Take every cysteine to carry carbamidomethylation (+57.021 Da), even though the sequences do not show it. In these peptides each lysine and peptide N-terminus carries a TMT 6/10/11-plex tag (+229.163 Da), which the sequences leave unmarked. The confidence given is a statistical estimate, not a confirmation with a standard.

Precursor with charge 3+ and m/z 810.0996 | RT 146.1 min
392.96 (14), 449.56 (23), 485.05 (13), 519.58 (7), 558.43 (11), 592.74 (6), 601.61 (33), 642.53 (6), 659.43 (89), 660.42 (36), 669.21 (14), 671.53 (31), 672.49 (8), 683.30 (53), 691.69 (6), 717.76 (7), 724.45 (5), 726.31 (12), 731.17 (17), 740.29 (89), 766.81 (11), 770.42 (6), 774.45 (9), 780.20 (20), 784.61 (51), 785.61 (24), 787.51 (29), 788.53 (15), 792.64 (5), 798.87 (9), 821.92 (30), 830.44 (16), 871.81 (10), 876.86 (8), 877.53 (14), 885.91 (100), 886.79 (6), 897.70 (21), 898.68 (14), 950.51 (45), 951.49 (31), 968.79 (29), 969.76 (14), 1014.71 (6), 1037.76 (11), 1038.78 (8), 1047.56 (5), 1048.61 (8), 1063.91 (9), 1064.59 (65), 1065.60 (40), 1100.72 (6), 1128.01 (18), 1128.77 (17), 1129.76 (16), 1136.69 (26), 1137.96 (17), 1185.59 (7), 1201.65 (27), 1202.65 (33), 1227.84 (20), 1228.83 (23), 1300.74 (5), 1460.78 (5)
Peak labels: 392.96 is b5^2; 449.56 is b6^2; 485.05 is b7^2; 558.43 is b3; 601.61 is y9^2; 659.43 is y5; 660.42 is y5 isotope; 671.53 is b4; 672.49 is b4 isotope; 683.30 is b10^2; 731.17 is y11^2 or b11-H2O^2; 740.29 is b11^2; 766.81 is y12^2; 770.42 is y6-NH3; 784.61 is b5; 785.61 is b5 isotope; 787.51 is y6; 788.53 is y6 isotope; 821.92 is b12^2; 885.91 is b13^2; 897.70 is b6; 898.68 is b6 isotope; 950.51 is y7; 951.49 is y7 isotope; 968.79 is b7; 969.76 is b7 isotope; 1063.91 is b16^2; 1064.59 is y8; 1065.60 is y8 isotope; 1100.72 is a8; 1128.01 is b17^2; 1201.65 is y9; 1227.84 is b9; 1300.74 is y10; 1460.78 is y11
Interpretation: SQLLLLACVHNYQPCVQR (very strong)
PTMs: only the fixed ones
Molecular formula: C103[13C]4H175N30[15N]O29S2
Error: +2.1 ppm
Explained intensity: 75%
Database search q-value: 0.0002
Protein match: Endoplasmic reticulum aminopeptidase 1 (ERAP1, Q9NZ08)
Precursor neutral mass: 2427.277 Da

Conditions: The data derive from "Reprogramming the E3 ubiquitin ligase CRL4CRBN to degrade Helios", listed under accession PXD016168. The sample analysed here came from Homo sapiens. Sample conditions: run type: fraction series; strain: Jurkat; material: cells; health: T-cell acute lymphoblastic leukemia cell line; time: 4 hours; tmt channels: vehicle (DMSO) x3, ALV1 1 µM, ALV2 1 µM; fraction: 18. Proteolysis: trypsin. These are CID spectra acquired on Orbitrap Fusion Lumos. Fragment masses are of low resolution, good to about 0.5 m/z.